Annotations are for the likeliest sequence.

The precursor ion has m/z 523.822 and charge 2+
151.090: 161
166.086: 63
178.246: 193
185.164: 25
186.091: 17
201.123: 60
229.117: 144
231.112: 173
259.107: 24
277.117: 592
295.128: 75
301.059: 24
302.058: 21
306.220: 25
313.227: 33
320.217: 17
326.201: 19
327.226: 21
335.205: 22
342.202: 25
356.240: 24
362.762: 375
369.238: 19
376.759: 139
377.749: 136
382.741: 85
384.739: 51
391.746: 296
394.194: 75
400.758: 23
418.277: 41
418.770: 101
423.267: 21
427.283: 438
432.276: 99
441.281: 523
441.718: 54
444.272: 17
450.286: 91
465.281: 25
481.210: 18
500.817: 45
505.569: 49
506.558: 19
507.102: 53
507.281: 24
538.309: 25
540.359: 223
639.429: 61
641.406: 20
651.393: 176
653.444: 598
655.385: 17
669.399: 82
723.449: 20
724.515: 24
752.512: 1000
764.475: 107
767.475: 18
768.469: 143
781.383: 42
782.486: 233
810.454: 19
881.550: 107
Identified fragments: 166.086 y1 +F, 295.128 y2 +E, 394.194 y3 +V, 507.281 y4 +I, 356.240 b3 +RAK, 540.359 b5 +AI, 653.444 b6 +I, 327.226 b6++, 752.512 b7 +V, 376.759 b7++, 881.550 b8 +E, 441.281 b8++, 277.117 y2-H2O, 432.276 b8-H2O++, 724.515 a7, 201.123 VE-CO internal, 229.117 VE internal, 342.202 IVE internal
Proposed sequence: RAKAIIVEF
Confidence: 99%
Elemental formula: C49H83N13O12; Theoretical neutral mass: 1045.6284 Da; Bond coverage: 5 of 8; Source protein: Eukaryotic translation initiation factor 5B (EIF5B, O60841); Protein's organism: Homo sapiens; Neutral mass: 1045.629 Da; Order not shown by the fragments: R1-K3, A4-I5

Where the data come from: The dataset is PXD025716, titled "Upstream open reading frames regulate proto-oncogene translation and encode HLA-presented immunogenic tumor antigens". Sample: Homo sapiens. The peptides under study were measured in the absence of a protease digestion step. MS2 fragmentation method: CID.